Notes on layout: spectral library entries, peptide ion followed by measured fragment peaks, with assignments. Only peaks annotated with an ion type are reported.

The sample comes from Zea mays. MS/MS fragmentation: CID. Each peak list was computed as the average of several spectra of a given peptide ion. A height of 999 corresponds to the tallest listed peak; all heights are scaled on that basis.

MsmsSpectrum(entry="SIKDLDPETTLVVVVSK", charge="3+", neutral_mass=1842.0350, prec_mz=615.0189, data=[
    (199.143, 153, "int VV"),
    (227.101, 124, "int PE"),
    (234.142, 157, "y2"),
    (312.226, 130, "int LVV"),
    (333.211, 264, "y3"),
    (385.207, 275, "b7^2"),
    (432.278, 245, "y4"),
    (444.240, 120, "b4"),
    (449.730, 228, "b8^2"),
    (472.238, 269, "int KDLD"),
    (473.294, 143, "y9^2"),
    (491.242, 128, "b9-H2O^2"),
    (500.251, 114, "b9^2"),
    (531.347, 545, "y5"),
    (541.771, 603, "b10-H2O^2"),
    (557.329, 165, "b5"),
    (577.345, 140, "y11-H2O^2"),
    (586.348, 248, "y11^2"),
    (598.310, 260, "b11-H2O^2"),
    (609.015, 400, "prec-H2O^3"),
    (630.413, 999, "y6"),
    (672.352, 981, "b6"),
    (743.496, 449, "y7"),
    (844.544, 315, "y8"),
    (898.447, 317, "b8"),
    (945.594, 243, "y9"),
    (1100.538, 120, "b10")
])
Probability: 99%

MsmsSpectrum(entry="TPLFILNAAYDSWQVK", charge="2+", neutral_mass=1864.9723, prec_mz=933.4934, data=[
    (312.185, 364, "b3"),
    (358.206, 249, "int PLF"),
    (431.259, 317, "a4"),
    (459.253, 931, "b4"),
    (471.287, 262, "int PLFI"),
    (544.339, 285, "a5"),
    (554.325, 206, "b5-H2O"),
    (560.311, 187, "y4"),
    (572.336, 999, "b5"),
    (584.371, 146, "int PLFIL"),
    (647.341, 333, "y5"),
    (657.425, 176, "a6"),
    (667.407, 213, "b6-H2O"),
    (685.417, 651, "b6"),
    (762.367, 335, "y6"),
    (782.438, 125, "b7-NH3"),
    (799.461, 279, "b7"),
    (853.469, 130, "b8-NH3"),
    (870.497, 379, "b8"),
    (882.956, 217, "y15^2"),
    (924.473, 248, "prec-H2O^2"),
    (925.436, 481, "y7"),
    (941.532, 201, "b9"),
    (996.464, 599, "y8"),
    (1067.501, 383, "y9"),
    (1181.543, 590, "y10"),
    (1294.626, 428, "y11"),
    (1407.712, 150, "y12")
])
Probability: 99%